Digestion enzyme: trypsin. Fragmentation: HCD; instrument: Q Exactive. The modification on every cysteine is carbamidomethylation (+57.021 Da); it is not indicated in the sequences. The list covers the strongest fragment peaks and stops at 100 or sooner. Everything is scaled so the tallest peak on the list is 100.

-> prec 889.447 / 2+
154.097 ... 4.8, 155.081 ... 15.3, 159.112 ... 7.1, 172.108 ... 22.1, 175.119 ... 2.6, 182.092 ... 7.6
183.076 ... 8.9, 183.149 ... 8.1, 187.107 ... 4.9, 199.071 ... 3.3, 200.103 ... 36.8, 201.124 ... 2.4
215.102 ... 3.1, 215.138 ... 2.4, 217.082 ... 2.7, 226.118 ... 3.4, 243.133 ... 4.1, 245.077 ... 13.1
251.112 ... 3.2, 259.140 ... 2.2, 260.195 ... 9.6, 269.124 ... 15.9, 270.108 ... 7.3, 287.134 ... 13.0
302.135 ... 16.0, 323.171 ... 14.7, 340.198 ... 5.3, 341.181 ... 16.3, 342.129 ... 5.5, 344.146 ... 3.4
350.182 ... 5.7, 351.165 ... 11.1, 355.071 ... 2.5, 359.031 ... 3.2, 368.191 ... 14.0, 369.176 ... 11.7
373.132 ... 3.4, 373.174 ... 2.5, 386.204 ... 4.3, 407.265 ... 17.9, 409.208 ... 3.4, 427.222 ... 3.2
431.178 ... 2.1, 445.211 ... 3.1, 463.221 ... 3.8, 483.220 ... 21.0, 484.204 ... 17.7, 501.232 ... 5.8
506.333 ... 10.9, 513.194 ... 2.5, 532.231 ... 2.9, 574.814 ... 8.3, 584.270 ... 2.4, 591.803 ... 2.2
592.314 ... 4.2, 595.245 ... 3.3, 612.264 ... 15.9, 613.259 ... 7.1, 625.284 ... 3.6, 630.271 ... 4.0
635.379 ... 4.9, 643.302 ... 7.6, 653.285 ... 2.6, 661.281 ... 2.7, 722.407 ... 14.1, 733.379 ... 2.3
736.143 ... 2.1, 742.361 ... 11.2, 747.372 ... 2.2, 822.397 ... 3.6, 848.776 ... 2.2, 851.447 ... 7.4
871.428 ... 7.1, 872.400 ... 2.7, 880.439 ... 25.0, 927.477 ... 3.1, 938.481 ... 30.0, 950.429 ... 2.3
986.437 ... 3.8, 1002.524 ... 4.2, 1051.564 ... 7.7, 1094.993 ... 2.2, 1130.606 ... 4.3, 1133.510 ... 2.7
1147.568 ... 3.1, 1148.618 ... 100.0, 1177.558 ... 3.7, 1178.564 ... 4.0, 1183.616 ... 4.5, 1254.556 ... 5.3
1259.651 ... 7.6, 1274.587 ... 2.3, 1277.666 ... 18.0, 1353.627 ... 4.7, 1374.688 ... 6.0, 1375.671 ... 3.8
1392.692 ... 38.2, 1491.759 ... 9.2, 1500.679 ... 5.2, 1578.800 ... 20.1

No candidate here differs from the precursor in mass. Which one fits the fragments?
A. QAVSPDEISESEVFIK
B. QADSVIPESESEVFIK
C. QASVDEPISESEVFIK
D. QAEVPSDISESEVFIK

C

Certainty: 0.99
Identified fragments:
int. SV-CO	159.112
a2	172.108
b2-H2O	182.092
b2-NH3	183.076
int. SV	187.107
int. SE-H2O	199.071
b2	200.103
int. IS	201.124
int. VD	215.102
int. SE	217.082
int. DE	245.077
a3	259.140
y2	260.195
b3-H2O	269.124
b3-NH3	270.108
b3	287.134
int. SVD	302.135
int. DEP	342.129
int. VDE	344.146
b4-H2O	368.191
b4-NH3	369.176
int. ASVD	373.174
b4	386.204
y3	407.265
int. EPIS	427.222
int. SVDE	431.178
int. SEVF	463.221
b5-H2O	483.220
b5-NH3	484.204
b5	501.232
y4	506.333
y10++	574.814
b6-H2O	612.264
b6	630.271
y5	635.379
y6	722.407
b8-H2O	822.397
y7	851.447
precursor-H2O++	880.439
y8	938.481
y9	1051.564
y10-H2O	1130.606
y10	1148.618
b12-H2O	1254.556
y11-H2O	1259.651
y11	1277.666
b13-H2O	1353.627
y12-H2O	1374.688
y12-NH3	1375.671
y12	1392.692
y13	1491.759
b14-H2O	1500.679
y14	1578.800